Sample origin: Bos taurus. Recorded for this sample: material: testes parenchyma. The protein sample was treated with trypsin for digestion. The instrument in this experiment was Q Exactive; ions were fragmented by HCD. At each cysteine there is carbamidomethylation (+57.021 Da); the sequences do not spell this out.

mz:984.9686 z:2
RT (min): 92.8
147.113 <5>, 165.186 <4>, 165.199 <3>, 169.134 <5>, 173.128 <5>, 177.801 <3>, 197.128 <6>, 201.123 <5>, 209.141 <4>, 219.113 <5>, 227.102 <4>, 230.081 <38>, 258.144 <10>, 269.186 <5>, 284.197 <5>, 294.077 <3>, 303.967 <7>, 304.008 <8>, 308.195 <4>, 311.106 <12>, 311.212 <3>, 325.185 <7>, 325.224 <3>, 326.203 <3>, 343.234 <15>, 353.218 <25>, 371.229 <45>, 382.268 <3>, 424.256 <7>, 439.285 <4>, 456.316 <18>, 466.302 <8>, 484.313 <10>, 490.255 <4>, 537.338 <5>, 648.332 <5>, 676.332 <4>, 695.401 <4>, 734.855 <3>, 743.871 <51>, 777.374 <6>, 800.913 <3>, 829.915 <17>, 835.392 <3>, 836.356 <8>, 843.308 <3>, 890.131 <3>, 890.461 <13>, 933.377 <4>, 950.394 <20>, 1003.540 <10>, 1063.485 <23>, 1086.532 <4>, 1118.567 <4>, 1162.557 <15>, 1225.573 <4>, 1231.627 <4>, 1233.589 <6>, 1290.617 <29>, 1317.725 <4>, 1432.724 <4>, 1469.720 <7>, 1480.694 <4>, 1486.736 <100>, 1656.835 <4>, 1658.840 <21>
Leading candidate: YM[+15.9949]PEDSNLILEDVTWK
How sure: strong, 90%
Calculated mass: 1967.9186 Da
Error: +2.0 ppm
Backbone bonds with an ion: 8 of 15
Order not fixed by the main ion series: Y1-M2, P3-E4, S6-L8, D12-W15
Assigned peaks:
147.113  y1
648.332  y5
777.374  y6
890.461  y7
1003.540  y8
1317.725  y11
1432.724  y12
1658.840  y14
829.915  y14++
311.106  b2
Probably mixed in: ISLGLPVGAVINCADNTGAK (2+, m/z 985.52): b2 201.123, b4 371.229, b5 484.313, y8 836.356, y9 950.394, y10 1063.485, y11 1162.557, y12 1233.589, y15 1486.736, y17 1656.835